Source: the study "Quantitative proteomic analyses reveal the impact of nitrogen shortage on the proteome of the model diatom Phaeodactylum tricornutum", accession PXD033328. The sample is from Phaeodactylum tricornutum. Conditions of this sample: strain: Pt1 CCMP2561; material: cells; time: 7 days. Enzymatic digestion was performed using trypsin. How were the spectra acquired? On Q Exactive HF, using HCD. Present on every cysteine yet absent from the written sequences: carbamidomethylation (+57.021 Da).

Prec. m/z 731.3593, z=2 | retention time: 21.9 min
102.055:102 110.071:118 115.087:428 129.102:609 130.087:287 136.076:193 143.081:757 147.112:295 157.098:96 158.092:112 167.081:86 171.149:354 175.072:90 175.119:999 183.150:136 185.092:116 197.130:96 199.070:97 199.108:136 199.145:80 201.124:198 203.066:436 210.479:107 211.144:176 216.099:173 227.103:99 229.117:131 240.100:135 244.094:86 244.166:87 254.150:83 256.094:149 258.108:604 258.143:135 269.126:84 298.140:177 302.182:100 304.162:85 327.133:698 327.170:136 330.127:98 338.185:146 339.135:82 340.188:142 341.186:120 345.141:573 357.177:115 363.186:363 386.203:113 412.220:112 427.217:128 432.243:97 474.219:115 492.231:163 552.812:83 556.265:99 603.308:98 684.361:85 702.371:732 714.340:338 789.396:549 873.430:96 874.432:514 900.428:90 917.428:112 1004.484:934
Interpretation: AADSISQSPIESEK
Probability: 99%
Mods: none
Calculated mass: 1460.6995 Da
Precursor error: +3.1 ppm
Bond coverage: 9 of 13
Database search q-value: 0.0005
Observed mass: 1460.704 Da
Peak identities: 147.11 y1, 363.19 y3, 492.23 y4, 702.37 y6, 789.40 y7, 1004.48 y9, 143.08 b2, 258.11 b3, 345.14 b4, 129.10 y1-H2O, 130.09 y1-NH3, 258.14 y2-H2O, 474.22 y4-H2O, 684.36 y6-H2O, 386.20 y7-H2O++, 900.43 y8-NH3, 240.10 b3-H2O, 327.13 b4-H2O, 115.09 a2, 157.10 SP-CO internal, 167.08 SP-H2O internal, 175.07 DS-CO internal, 183.15 PI-CO internal, 185.09 SP internal, 201.12 SI internal, 203.07 DS internal, 211.14 PI internal, 216.10 SQ internal, 340.19 PIE internal, 427.22 SPIE internal, 556.27 PIESE internal, 102.06 E immonium